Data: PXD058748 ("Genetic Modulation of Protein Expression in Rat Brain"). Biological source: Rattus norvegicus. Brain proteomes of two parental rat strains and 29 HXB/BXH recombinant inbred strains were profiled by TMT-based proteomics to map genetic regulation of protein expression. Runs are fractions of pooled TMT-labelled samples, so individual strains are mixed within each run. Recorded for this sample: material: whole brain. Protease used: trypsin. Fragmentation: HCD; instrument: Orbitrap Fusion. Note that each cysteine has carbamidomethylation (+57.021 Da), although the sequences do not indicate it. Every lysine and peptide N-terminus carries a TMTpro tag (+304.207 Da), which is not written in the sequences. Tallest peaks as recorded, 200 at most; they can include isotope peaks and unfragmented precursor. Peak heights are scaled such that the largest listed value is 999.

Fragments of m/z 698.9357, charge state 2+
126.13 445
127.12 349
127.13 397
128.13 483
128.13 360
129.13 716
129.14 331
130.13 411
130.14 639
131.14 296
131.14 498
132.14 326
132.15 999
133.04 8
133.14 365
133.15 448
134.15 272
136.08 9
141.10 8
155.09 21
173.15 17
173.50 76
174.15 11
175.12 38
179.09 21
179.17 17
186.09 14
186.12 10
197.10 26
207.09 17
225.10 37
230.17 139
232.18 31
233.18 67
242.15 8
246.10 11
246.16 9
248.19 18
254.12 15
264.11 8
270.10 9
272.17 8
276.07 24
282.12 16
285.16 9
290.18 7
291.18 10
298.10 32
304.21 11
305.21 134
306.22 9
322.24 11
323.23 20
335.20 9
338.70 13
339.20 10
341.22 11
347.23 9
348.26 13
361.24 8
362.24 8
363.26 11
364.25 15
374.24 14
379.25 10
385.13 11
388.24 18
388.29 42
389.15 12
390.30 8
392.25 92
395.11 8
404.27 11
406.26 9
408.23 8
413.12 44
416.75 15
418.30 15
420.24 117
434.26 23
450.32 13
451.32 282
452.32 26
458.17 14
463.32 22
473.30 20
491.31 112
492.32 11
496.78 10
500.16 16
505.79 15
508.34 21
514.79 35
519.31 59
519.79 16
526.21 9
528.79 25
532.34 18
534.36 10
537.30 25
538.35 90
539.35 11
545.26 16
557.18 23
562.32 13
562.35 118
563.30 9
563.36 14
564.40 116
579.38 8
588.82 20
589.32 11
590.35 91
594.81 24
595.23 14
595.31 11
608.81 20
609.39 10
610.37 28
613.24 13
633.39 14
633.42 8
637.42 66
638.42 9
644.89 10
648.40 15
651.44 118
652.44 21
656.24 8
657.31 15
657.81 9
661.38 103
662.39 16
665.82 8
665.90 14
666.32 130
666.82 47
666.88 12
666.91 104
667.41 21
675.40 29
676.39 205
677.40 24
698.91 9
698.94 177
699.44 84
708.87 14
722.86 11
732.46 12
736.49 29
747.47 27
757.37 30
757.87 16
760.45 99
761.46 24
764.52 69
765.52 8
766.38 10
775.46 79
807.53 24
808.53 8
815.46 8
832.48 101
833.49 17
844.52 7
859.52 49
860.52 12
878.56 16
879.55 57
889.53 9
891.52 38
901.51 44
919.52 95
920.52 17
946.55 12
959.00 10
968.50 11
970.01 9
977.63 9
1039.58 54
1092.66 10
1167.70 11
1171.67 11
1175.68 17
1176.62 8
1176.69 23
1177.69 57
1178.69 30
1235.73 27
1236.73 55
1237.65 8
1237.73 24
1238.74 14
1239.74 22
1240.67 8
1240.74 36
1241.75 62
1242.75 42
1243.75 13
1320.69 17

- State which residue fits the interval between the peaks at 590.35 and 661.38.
  Gap 71.03: alanine (A), residue mass 71.04.

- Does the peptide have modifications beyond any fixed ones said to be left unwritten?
  No, none to report.

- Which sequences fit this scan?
  DVAAVVSK
Assignment confidence: very strong

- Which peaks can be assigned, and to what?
  132.15	tag reporter
129.13	tag reporter
130.14	tag reporter
131.14	tag reporter
128.13	tag reporter
133.15	tag reporter
126.13	tag reporter
130.13	tag reporter
127.13	tag reporter
133.14	tag reporter
128.13	tag reporter
127.12	tag reporter
129.14	tag reporter
132.14	tag reporter
131.14	tag reporter
451.32	y1
134.15	tag reporter
698.94	parent^2
305.21	cleaved tag
562.35	a3
420.24	b1
491.31	a2
661.38	b4
760.45	b5
392.25	a1
590.35	b3
538.35	y2
699.44	parent^2 M+1
637.42	y3
519.31	b2
859.52	b6
736.49	y4
452.32	y1 M+1
807.53	y5
761.46	b5 M+1
878.56	y6
662.39	b4 M+1
563.36	a3 M+1
633.39	a4
860.52	b6 M+1
732.46	a5
946.55	b7
404.27	y5^2
492.32	a2 M+1
539.35	y2 M+1
341.22	internal VAAV
306.22	cleaved tag M+1
977.63	y7
638.42	y3 M+1
242.15	internal VAA
808.53	y5 M+1

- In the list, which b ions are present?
  b1, b2, b3, b4, b5, b6 and b7.

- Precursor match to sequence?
  The error is -1.0 ppm, given a calculated m/z of 698.9364.

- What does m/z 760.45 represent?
  The signal at m/z 760.45 is annotated b5: the first 5 residues (DVAAV), charge 1+.

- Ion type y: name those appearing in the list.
  y1, y2, y3, y4, y5, y6 and y7.